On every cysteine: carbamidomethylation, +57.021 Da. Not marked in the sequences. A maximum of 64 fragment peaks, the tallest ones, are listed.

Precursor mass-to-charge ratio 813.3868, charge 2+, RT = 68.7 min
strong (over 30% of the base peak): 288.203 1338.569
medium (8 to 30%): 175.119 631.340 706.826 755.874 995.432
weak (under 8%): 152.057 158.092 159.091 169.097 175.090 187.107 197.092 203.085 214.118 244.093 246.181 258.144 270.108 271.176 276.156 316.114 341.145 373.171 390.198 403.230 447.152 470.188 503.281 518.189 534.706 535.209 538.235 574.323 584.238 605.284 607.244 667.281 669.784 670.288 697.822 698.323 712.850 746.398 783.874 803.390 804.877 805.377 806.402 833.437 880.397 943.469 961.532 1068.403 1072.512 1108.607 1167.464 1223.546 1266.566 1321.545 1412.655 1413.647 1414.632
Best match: DVWHERGDVEDLR
Certainty: confident
PTMs: none
Molecular formula: C69H104N22O24
Share of listed intensity explained: 60%
Protein: Glutamate dehydrogenase (SPO1743, Q5LSM4)
Position in protein: 444-456
Taxon: Ruegeria pomeroyi
Observed mass: 1624.759 Da
Residues the ladder does not order: V2-H4, V9-E10
Interpreted peaks:
ion	m/z
y1	175.119
y2	288.203
y3	403.230
y5	631.340
y7	803.390
y12 2+	755.874
b4	538.235
b5	667.281
b7	880.397
b8	995.432
b10	1223.546
b11	1338.569
b11 2+	669.784
y1-NH3	158.092
y2-NH3	271.176
y11-NH3 2+	697.822
b2-H2O	197.092
b6-H2O	805.377
b11-NH3	1321.545
a2	187.107
precursor-NH3 2+	804.877
Imm-W	159.091
b11 2+ isotope	670.288
Another precursor seems to contribute: AMEDAFKSTAALNEK, 2+, precursor 813.39. Ions: b2 203.085, y2 276.156, y3 390.198, b4 447.152, y4 503.281, b5 518.189, y5 574.323, y8 833.437, y9 961.532

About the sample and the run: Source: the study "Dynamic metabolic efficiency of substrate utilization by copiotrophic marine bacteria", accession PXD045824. The study's record names Alteromonas macleodii and Ruegeria pomeroyi DSS-3. Experimental condition: strain: DSS-3; material: cells; medium: glucose + acetate. Enzymatic digestion was performed using trypsin. Analysis was carried out on Orbitrap Fusion.